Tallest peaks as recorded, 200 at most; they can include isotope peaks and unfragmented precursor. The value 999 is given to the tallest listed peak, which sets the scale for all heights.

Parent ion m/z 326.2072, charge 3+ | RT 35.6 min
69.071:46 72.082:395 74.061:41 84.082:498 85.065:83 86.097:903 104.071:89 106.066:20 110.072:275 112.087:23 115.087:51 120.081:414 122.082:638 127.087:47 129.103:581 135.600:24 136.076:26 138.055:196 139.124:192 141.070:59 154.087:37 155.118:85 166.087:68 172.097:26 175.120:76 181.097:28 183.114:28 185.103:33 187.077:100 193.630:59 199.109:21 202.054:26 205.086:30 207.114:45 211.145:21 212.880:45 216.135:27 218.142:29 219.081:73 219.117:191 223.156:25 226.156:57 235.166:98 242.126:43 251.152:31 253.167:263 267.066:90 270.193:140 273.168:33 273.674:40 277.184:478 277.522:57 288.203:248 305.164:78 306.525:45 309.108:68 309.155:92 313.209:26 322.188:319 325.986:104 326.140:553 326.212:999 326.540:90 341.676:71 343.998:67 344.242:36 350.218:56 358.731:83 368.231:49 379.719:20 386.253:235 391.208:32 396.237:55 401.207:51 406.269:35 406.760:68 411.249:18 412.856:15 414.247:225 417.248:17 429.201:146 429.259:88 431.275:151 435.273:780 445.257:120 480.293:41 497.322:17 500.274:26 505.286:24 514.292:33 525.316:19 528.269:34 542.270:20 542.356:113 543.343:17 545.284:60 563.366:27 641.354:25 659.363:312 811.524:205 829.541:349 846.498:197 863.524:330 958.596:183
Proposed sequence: IRGSKIRF (confidence 0.99)
Chemical formula: C44H77N15O10; Calculated mass: 975.5978 Da; Error: +2.0 ppm; Share of listed intensity explained: 36%; Protein: Small nuclear ribonucleoprotein Sm D3 (SNRPD3, P62318); Precursor neutral mass: 975.600 Da; Residues the ladder does not order: G3-S4
Explained peaks:
* 84.082 = imm(K-NH3)
* 86.097 = imm(L/I)
* 112.087 = imm(R-NH3)
* 120.081 = imm(F)
* 127.087 = b2-NH3++
* 135.600 = b2++
* 166.087 = y1+
* 218.142 = y3++
* 253.167 = b2-NH3+
* 270.193 = b2+
* 273.674 = y4-NH3++
* 305.164 = y2-NH3+
* 322.188 = y2+
* 386.253 = a4+
* 396.237 = b4-H2O+
* 406.269 = b7++
* 414.247 = b4+
* 429.259 = int(RGSK)
* 435.273 = y3+
* 525.316 = b5-NH3+
* 563.366 = y4+
* 811.524 = b7+
* 846.498 = y7-NH3+
* 863.524 = y7+

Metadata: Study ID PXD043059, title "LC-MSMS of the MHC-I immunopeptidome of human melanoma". Species sampled: Homo sapiens. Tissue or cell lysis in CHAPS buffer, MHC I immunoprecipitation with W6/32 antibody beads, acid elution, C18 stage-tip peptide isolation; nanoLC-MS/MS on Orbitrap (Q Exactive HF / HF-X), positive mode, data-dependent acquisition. Recorded for this sample: extract: MHC class I immunoprecipitated peptides. Enzyme: none (no digestion step).